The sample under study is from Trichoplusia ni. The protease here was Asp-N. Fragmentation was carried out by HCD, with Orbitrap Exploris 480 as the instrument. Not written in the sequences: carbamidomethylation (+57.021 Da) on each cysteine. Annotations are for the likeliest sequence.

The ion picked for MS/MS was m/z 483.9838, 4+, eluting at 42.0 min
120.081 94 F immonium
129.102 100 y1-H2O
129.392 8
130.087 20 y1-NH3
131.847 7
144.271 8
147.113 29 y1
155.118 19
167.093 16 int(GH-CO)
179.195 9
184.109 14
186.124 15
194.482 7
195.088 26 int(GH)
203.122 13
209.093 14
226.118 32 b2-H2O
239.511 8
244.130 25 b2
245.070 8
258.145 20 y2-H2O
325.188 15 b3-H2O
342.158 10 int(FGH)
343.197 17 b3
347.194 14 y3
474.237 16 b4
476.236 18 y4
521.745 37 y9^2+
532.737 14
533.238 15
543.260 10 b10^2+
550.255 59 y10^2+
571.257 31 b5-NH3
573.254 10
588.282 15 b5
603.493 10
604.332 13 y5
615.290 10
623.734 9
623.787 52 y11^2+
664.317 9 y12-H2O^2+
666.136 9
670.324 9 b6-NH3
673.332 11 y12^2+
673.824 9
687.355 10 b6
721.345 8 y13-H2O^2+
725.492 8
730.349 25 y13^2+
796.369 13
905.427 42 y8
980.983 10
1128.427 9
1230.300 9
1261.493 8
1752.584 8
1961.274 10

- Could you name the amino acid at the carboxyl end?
  Lysine, symbol K.

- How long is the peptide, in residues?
  Peptide length = 17 residues.

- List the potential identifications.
  DKVMNVFGHGEDKEAEK
Posterior probability: 0.99
Other contenders: -